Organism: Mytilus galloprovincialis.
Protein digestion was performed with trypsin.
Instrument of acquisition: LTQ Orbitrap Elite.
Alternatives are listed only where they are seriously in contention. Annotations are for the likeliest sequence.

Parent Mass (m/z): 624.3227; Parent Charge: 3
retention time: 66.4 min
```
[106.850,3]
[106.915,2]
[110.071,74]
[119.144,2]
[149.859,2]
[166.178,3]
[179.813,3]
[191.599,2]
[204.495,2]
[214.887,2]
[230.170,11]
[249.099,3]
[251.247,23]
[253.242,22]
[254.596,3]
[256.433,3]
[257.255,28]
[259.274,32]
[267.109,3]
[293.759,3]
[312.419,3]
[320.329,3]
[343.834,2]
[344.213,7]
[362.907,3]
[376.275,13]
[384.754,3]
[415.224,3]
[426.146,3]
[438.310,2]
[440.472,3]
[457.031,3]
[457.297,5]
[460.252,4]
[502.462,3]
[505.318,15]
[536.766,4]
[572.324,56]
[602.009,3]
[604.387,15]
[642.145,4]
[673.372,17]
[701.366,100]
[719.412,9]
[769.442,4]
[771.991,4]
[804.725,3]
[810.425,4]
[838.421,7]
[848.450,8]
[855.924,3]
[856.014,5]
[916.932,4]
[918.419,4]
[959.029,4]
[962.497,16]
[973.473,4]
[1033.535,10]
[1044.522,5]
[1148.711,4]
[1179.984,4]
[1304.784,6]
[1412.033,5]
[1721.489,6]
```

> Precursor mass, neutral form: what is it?
1869.946 Da, from (m/z − 1.00728) × 3.

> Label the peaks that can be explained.
376.275 = y1 +K(tmt), 505.318 = y2 +E, 604.387 = y3 +V, 719.412 = y4 +D, 848.450 = y5 +E, 962.497 = y6 +N, 1033.535 = y7 +A, 344.213 = b1 +(tmt)-N, 457.297 = b2 +I, 572.324 = b3 +D, 701.366 = b4 +E, 838.421 = b5 +H, 673.372 = a4, 810.425 = a5, 249.099 = int(EH-H2O), 267.109 = int(EH), 110.071 = imm. H, 230.170 = intact tag

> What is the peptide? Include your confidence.
(tmt)-NIDEHANEDVEK(tmt) [0.99]

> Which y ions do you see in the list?
y1, y2, y3, y4, y5, y6 and y7.